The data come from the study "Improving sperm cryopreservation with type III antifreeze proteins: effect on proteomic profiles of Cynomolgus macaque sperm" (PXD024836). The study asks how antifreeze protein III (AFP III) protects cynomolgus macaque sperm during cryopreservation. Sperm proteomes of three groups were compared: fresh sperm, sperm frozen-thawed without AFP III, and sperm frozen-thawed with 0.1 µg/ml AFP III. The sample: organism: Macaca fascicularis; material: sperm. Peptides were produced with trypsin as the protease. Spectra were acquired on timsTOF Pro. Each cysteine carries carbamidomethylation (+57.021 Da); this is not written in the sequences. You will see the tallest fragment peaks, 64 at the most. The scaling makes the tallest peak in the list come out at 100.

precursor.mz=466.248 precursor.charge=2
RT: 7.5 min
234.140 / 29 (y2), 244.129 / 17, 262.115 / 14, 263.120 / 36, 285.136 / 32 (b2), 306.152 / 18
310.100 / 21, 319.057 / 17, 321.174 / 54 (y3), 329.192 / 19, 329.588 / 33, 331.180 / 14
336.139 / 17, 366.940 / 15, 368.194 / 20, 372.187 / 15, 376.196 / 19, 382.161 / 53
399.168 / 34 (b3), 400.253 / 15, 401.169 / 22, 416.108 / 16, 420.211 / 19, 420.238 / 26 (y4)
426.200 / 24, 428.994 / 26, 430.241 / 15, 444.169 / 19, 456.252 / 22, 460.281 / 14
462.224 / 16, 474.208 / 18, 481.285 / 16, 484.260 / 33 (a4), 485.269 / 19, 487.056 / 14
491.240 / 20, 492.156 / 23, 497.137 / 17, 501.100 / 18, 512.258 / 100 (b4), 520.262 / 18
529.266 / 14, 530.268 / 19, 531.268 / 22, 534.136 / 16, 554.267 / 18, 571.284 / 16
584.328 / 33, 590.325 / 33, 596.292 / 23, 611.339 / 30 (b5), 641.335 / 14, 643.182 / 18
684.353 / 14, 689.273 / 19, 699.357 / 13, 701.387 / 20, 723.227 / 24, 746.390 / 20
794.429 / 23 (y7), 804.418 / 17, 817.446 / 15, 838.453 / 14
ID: HFNLVSSK, probability 95%
Modified residues: none | Molecular formula: C42H66N12O12 | Calculated mass: 930.4923 Da | Explained intensity: 25% | Cleavages seen: 6 of 7 | Neutral mass: 930.481 Da | Residues the ladder does not order: S7-K8